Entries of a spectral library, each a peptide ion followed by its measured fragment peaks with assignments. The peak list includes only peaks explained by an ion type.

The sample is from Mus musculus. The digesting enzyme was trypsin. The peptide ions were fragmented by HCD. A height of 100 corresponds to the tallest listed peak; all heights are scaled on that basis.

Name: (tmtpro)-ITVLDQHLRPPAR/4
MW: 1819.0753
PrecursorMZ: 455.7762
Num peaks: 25
175.1189 18 y1
305.2143 9 whole tag
355.2271 5 y6^2
390.3034 9 a1
401.5633 5 y10^3
415.2431 4 y7-NH3^2
418.2984 39 b1
423.7566 11 y7^2
440.2617 16 y4
479.2726 11 y8-NH3^2
487.7858 45 y8^2
501.3358 26 b2-H2O
519.3463 55 b2
536.7859 6 y9-NH3^2
545.2990 71 y9^2
579.3359 5 y5-NH3
590.4199 4 a3
593.3289 7 y10-NH3^2
600.4039 8 b3-H2O
601.8406 100 y10^2
618.4147 26 b3
651.3753 24 y11^2
692.4200 6 y6-NH3
701.8992 9 y12^2
846.5253 3 b5
Estimated confidence: 99%

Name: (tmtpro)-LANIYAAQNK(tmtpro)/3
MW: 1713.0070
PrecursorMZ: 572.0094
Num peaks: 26
136.0756 93 Imm-Y
143.0815 3 int. AA
200.1030 6 int. AQ
207.1128 3 int. YA-CO
235.1078 5 int. YA
305.2144 7 whole tag
338.6996 3 y3-NH3^2
418.2984 7 b1
451.3200 25 y1
489.3358 6 b2
548.3364 5 y2-NH3
565.3625 50 y2
603.3778 71 b3
675.4109 3 y3-H2O
676.3948 18 y3-NH3
688.4673 8 a4
693.4214 20 y3
716.4613 100 b4
747.4315 6 y4-NH3
764.4585 18 y4
818.4692 5 y5-NH3
835.4951 12 y5
851.5308 3 a5
879.5258 21 b5
950.5630 16 b6
1021.6000 9 b7
Estimated confidence: 99%

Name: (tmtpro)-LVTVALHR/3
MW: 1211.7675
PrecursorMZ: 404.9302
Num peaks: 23
156.5926 5 y2^2
158.0923 6 y1-NH3
175.1189 49 y1
213.1345 6 y3^2
248.6532 7 y4^2
251.1502 6 int. LH
295.1514 10 y2-NH3
305.2142 36 whole tag
312.1779 24 y2
322.1873 5 int. ALH
390.3035 22 a1
418.2983 95 b1
425.2620 36 y3
479.2729 6 y4-NH3
489.3717 5 a2
496.2990 100 y4
517.3670 65 b2
595.3673 37 y5
600.4039 38 b3-H2O
618.4145 53 b3
696.4148 27 y6
717.4824 8 b4
788.5195 6 b5
Estimated confidence: 99%